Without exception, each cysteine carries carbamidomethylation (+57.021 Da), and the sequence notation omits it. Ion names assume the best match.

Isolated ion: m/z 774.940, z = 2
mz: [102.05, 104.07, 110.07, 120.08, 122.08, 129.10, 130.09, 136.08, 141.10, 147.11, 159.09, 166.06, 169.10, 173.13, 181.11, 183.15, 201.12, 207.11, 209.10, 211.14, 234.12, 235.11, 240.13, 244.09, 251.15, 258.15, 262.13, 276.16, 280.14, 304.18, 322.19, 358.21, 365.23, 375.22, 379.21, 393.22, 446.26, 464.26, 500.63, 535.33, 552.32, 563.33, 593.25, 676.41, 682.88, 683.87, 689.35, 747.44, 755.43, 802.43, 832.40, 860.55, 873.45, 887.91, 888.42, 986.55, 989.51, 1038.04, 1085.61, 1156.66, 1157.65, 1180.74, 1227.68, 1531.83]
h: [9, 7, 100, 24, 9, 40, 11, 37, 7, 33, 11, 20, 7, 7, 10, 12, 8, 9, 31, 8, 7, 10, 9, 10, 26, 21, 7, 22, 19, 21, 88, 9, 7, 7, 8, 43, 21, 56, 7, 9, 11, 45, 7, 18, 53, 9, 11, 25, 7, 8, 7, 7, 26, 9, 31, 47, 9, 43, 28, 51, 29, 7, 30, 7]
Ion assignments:
| m/z | ion |
|---|---|
| 147.11 | y1 |
| 276.16 | y2 |
| 375.22 | y3 |
| 446.26 | y4 |
| 689.35 | y6 |
| 802.43 | y7 |
| 873.45 | y8 |
| 986.55 | y9 |
| 1085.61 | y10 |
| 1156.66 | y11 |
| 1227.68 | y12 |
| 682.88 | y13^2 |
| 322.19 | b3 |
| 393.22 | b4 |
| 464.26 | b5 |
| 563.33 | b6 |
| 676.41 | b7 |
| 747.44 | b8 |
| 860.55 | b9 |
| 552.32 | b11^2 |
| 129.10 | y1-H2O |
| 130.09 | y1-NH3 |
| 258.15 | y2-H2O |
| 304.18 | b3-H2O |
| 365.23 | b8-H2O^2 |
| 1157.65 | b12-NH3 |
| 535.33 | a6 |
| 181.11 | internal-HA-CO |
| 209.10 | internal-HA |
| 244.09 | internal-NE |
| 251.15 | internal-LH |
| 280.14 | internal-HAA |
| 379.21 | internal-HAAV |
| 102.05 | imm. E |
| 110.07 | imm. H |
Peptide call: ALHAAVIAINEAVEK
Reliability: very strong, 99%
Formula: C69H117N19O21; Bonds covered: 12 of 14; Organism: Homo sapiens; Observed mass: 1547.865 Da; Order taken from the database: A1-L2, N10-E11

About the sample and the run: The sample originates from Homo sapiens. Experimental condition: method: Q Exactive, LC-MS/MS. Fragmentation | HCD.